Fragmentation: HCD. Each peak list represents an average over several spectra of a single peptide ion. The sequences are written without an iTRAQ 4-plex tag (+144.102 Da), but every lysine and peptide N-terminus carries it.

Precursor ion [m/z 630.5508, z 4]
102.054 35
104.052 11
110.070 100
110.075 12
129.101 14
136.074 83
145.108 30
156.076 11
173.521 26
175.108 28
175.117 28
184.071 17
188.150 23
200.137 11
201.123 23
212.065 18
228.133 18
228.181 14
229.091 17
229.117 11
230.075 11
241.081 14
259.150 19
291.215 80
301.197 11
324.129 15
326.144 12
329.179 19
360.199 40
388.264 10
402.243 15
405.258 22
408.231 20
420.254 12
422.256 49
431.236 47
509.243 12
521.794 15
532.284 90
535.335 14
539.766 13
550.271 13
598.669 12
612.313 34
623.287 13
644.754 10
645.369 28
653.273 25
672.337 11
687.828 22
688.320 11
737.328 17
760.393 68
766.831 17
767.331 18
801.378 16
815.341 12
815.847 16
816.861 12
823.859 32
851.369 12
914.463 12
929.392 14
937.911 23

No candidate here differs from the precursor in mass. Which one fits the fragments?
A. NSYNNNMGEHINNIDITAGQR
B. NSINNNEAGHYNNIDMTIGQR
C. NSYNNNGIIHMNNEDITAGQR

It's A: NSYNNNMGEHINNIDITAGQR. b and y ions matched in the spectrum: 15 for A, 4 for B and 13 for C.

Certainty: 99%
Peak identities: imm E (102.054), imm M (104.052), imm H (110.070), imm Y (136.074), whole tag (145.108), y1 (175.117), int. IN-CO (200.137), int. ID-CO (201.123), int. IN (228.133), int. NN (229.091), int. ID (229.117), b1 (259.150), int. GEH (324.129), y3 (360.199), y4 (431.236), b3 (509.243), y5 (532.284), b4 (623.287), b10-NH3 2+ (644.754), y6 (645.369), b10 2+ (653.273), b5 (737.328), y7 (760.393), b12 2+ (766.831), b12 2+ 13C (767.331), b13-NH3 2+ (815.341), b13-NH3 2+ 13C (815.847), b13 2+ (823.859), b6 (851.369), b15-NH3 2+ (929.392), b15 2+ (937.911)